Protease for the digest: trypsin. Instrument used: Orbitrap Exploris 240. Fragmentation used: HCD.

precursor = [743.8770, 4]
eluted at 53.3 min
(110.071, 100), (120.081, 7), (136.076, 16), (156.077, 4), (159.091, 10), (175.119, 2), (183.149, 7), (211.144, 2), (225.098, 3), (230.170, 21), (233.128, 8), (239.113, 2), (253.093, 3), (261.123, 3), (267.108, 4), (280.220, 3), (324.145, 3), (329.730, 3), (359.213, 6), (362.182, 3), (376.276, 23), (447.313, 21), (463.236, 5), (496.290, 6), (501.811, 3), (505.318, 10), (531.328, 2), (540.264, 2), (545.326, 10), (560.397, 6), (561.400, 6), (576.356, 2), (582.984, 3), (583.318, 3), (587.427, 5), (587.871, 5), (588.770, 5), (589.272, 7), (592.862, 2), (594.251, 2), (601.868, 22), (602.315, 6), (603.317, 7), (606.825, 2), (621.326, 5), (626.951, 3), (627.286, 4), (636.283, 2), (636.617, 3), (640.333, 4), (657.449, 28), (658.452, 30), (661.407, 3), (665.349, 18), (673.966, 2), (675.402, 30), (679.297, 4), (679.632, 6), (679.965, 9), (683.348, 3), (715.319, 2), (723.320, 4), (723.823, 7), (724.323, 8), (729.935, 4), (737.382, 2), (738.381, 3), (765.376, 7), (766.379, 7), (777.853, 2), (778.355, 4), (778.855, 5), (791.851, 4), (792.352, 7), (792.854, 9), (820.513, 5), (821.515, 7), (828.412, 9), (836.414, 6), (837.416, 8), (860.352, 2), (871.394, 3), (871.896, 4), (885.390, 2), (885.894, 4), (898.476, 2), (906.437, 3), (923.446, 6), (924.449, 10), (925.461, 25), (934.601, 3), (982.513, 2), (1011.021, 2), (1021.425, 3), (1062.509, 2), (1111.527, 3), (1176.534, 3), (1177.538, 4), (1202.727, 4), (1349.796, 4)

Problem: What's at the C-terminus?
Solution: Lysine, i.e. K.

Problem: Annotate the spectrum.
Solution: immonium H (110.071); b8++ (675.402); y5 (925.461); y1 (376.276); b7++ (601.868); whole tag (230.170); y3 (665.349); immonium Y (136.076); b6++ (545.326); y2 (505.318); y4 (828.412); PY-CO internal (233.128); immonium F (120.081); b9+++ (496.290); b12+++ (621.326); b1 (587.427); y5++ (463.236); b8 (1349.796); b7 (1202.727); y12++ (885.894); b13+++ (640.333); b11+++ M+1 (583.318); b14+++ (683.348); PY internal (261.123); b11+++ (582.984); b5++ (501.811); y7 (1111.527); b7-H2O++ (592.862)

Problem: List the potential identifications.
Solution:
1) [+229.1629]-K[+229.1629]PFGNSLFHMEDGEPYC[+57.0215]EK[+229.1629] (confident)

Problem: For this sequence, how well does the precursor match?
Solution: Theoretical m/z = 743.8777, thus error = -0.9 ppm.

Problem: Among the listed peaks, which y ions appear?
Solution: y1, y2, y3, y4, y5, y7 and y12.

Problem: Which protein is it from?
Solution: LIM domain-binding protein 3 (Ldb3, Q9JKS4), residues 637 to 655.

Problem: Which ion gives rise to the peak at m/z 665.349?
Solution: It is y3 at m/z 665.349: the last 3 residues (CEK), charge 1+.